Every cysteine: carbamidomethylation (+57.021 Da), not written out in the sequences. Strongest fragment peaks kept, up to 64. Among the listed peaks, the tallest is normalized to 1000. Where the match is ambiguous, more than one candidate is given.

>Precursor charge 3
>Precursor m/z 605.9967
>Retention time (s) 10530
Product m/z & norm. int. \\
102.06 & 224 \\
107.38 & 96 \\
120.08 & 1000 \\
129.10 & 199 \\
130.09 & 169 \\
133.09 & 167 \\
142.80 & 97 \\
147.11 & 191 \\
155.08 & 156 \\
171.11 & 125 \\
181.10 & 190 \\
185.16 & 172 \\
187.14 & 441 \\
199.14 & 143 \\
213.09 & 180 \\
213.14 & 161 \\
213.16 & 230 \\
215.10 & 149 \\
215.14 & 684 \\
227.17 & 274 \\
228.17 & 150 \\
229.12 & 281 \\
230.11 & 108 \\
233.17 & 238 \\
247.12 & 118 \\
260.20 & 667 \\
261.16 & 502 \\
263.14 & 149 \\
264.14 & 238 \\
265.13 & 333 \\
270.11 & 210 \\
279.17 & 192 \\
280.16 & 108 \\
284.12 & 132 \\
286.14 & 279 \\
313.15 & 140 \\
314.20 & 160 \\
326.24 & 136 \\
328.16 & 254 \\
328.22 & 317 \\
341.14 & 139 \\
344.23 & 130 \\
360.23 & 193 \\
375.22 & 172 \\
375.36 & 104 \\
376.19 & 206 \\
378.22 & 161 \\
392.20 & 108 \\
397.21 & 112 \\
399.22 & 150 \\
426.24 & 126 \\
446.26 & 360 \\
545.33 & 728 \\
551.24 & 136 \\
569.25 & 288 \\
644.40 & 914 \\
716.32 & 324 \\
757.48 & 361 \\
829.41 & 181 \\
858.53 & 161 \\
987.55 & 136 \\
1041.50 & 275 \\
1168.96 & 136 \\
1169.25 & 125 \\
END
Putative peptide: GPDAIDFLETLVVADIK, secure, 99%
Mods: none
Mass error: +0.9 ppm
Matched intensity: 70%
Cleavages seen: 14 of 16
Residues whose order the peaks leave open: G1-P2, I5-D6
Explained peaks:
- 147.11: y1 +K
- 260.20: y2 +I
- 375.22: y3 +D
- 446.26: y4 +A
- 545.33: y5 +V
- 644.40: y6 +V
- 757.48: y7 +L
- 858.53: y8 +T
- 155.08: b2 +GP
- 270.11: b3 +D
- 341.14: b4 +A
- 569.25: b6 +ID
- 716.32: b7 +F
- 829.41: b8 +L
- 129.10: y1-H2O
- 130.09: y1-NH3
- 551.24: b6-H2O
- 1041.50: b10-H2O
- 313.15: a4
- 171.11: int(VA)
- 185.16: int(LV-CO)
- 187.14: int(TL-CO)
- 199.14: int(VV)
- 213.09: int(PD)
- 213.16: int(LV)
- 215.14: int(TL)
- 229.12: int(ID)
- 233.17: int(FL-CO)
- 261.16: int(FL)
- 284.12: int(PDA)
- 286.14: int(VAD)
- 376.19: int(IDF)
- 397.21: int(PDAI)
- 399.22: int(VADI)
- 102.06: immonium E
- 120.08: immonium F

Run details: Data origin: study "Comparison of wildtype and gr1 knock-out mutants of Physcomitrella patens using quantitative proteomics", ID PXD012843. The biological material was derived from Physcomitrium patens. Sample details: material: protonema; treatment: low light; mixed genotypes: wild type background (plastid roGFP2 sensor line) and gr1 knockout. Peptides were produced with trypsin as the protease. The peptide ions were fragmented by HCD; the mass spectrometer was Q Exactive.